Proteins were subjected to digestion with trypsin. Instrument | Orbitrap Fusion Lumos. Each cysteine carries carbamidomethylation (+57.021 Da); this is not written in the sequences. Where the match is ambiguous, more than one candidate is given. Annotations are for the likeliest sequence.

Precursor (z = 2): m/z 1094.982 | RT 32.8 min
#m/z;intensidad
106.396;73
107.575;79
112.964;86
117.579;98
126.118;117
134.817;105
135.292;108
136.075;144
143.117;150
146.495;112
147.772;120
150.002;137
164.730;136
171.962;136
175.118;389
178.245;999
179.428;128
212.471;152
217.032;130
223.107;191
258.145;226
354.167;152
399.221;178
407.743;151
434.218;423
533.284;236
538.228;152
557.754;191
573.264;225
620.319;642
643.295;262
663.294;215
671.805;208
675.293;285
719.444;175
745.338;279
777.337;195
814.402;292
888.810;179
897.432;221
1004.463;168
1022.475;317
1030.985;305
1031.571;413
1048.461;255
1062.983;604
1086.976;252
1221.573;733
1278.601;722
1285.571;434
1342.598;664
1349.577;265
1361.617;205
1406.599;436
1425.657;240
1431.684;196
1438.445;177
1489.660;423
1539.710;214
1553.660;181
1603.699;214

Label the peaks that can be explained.
175.12  y1 +R
434.22  y3 +CV
533.28  y4 +V
620.32  y5 +S
814.40  y7 +GH
1048.46  y9 +SM(ox)
1349.58  y12 +PGM(ox)
675.29  y12++
1406.60  y13 +G
1553.66  y14 +F
777.34  y14++
258.15  b3 +GLS
897.43  y8-CH4SO
1285.57  y12-CH4SO
643.30  y12-CH4SO++
1342.60  y13-CH4SO
1489.66  y14-CH4SO
745.34  y14-CH4SO++
143.12  a2
1062.98  p-CH4SO++
136.08  Y immonium

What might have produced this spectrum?
GLSYTNFGPGM(ox)SM(ox)GHSVCVR
Probability: 0.99

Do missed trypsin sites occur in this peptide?
No.

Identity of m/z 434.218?
The annotation at m/z 434.218 is y3, which stands for the last 3 residues (CVR), charge 1+.